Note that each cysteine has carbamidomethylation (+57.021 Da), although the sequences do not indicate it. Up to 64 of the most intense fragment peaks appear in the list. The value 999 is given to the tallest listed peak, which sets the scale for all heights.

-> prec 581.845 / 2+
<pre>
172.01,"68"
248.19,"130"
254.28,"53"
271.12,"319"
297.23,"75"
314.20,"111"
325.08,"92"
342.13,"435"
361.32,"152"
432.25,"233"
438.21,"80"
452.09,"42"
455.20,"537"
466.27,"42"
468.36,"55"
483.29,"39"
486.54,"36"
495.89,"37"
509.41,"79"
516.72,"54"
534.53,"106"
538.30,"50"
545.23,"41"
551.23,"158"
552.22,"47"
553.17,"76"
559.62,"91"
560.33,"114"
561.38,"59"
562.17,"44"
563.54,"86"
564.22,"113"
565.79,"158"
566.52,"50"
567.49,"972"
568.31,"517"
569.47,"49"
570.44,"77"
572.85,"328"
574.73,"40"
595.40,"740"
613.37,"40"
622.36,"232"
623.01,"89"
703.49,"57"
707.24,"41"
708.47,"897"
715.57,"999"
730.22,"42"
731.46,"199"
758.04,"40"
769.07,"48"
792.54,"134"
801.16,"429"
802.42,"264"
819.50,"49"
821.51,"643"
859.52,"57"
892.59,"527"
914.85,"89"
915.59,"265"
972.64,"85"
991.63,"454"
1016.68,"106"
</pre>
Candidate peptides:
1. [+43.0058]-QVAILYALTK (strong, 90%)
PTMs: carbamylation on the N-terminus | Explained intensity: 55% | Cleavages seen: 9 of 9 | Protein: ATP synthase subunit alpha (atpA, P37808) | Protein positions: 433-442 | Taxon: Bacillus subtilis | Measured neutral mass: 1161.675 Da | Residues whose order the peaks leave open: none
Assigned peaks: 248.19 (y2); 361.32 (y3); 432.25 (y4); 595.40 (y5); 708.47 (y6); 821.51 (y7); 892.59 (y8); 991.63 (y9); 172.01 (b1); 271.12 (b2); 342.13 (b3); 455.20 (b4); 731.46 (b6); 802.42 (b7); 915.59 (b8); 1016.68 (b9); 325.08 (b3-17); 438.21 (b4-17); 551.23 (b5-17); 314.20 (a3); 703.49 (a6); 572.85 (parent-18^2+); 552.22 (b5-17 isotope)

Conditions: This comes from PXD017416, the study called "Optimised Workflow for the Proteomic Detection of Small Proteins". Organism(s): Bacillus subtilis subsp. subtilis str. 168. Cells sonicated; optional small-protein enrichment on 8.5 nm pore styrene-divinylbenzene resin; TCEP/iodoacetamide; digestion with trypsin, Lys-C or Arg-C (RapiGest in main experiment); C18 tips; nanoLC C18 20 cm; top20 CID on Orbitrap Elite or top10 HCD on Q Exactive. Experimental condition: strain: 168 trp+; material: cells; extract: Lys-C digest; method: LTQ Orbitrap Elite, CID. For digestion, trypsin was used. Fragmented by CID. The fragment scans are low resolution (about ±0.5 m/z).